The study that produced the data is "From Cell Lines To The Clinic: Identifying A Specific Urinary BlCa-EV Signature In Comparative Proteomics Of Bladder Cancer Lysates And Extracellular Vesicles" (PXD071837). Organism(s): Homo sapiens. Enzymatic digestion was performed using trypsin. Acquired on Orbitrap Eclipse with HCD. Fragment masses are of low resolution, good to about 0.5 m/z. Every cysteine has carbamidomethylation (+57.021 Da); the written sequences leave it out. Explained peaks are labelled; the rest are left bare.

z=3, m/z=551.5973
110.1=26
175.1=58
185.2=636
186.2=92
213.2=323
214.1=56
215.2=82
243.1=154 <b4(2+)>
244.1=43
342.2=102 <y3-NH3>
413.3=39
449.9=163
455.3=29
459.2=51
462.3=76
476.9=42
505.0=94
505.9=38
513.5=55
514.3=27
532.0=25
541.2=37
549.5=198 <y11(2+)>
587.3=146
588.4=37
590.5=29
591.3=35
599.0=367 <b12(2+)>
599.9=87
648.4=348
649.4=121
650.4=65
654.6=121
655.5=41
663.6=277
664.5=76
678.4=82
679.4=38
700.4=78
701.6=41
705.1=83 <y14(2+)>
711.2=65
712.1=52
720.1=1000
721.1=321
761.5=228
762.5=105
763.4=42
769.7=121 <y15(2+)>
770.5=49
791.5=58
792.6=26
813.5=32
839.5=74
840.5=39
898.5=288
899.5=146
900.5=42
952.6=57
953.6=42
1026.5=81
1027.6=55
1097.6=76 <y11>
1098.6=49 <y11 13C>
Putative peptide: NEIQASESPPSGPPDK - 0.55
Neutral mass: 1651.770 Da